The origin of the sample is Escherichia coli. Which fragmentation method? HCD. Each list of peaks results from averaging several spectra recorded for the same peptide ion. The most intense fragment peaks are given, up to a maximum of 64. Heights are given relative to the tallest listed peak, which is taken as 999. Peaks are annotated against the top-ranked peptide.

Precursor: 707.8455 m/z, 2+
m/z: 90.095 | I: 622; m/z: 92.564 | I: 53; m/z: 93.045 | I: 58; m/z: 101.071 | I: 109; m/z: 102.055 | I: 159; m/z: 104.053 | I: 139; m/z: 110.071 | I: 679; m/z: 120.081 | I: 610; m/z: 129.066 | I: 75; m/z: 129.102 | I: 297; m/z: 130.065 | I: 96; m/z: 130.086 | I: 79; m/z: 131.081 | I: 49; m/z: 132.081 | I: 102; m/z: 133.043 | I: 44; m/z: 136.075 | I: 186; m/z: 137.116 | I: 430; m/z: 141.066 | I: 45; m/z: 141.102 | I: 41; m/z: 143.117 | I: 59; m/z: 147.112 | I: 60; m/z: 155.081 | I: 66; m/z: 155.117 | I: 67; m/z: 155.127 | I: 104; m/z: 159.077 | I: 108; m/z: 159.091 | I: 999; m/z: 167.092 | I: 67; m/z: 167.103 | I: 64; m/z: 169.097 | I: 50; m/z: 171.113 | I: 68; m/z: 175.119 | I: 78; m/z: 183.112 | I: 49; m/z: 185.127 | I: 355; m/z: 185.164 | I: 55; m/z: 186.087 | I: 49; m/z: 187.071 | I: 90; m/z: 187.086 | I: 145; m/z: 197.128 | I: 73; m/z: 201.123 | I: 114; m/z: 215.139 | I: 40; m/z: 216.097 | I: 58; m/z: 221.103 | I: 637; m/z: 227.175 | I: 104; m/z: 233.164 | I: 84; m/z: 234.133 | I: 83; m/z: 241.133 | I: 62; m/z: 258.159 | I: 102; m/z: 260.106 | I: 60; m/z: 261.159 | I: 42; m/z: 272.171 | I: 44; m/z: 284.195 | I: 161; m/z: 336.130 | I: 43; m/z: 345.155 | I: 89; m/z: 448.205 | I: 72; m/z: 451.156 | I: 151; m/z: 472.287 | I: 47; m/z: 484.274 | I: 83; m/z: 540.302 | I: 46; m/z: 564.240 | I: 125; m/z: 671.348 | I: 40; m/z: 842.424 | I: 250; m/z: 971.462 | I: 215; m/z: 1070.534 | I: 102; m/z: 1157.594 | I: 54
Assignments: immonium E at 102.055, a2 at 131.081, b2-H2O at 141.066, b2 at 159.077, immonium W at 159.091, y1 at 185.127, y2 at 284.195, b3 at 345.155, y4 at 484.274, y8 at 842.424, y9 at 971.462, y10 at 1070.534
Likeliest peptide: SAWVEGATEAEVR[Label:13C(6)15N(4)] [confident, 99%]
Modifications: a heavy SILAC label on R13; Matched intensity: 28%; Backbone bonds with an ion: 7 of 12; Protein: Chaperone protein YcdY (ycdY, P75915); Residues: 80-92; Taxon: Escherichia coli; Order not fixed by the main ion series: S1-A2, G6-E9, A10-E11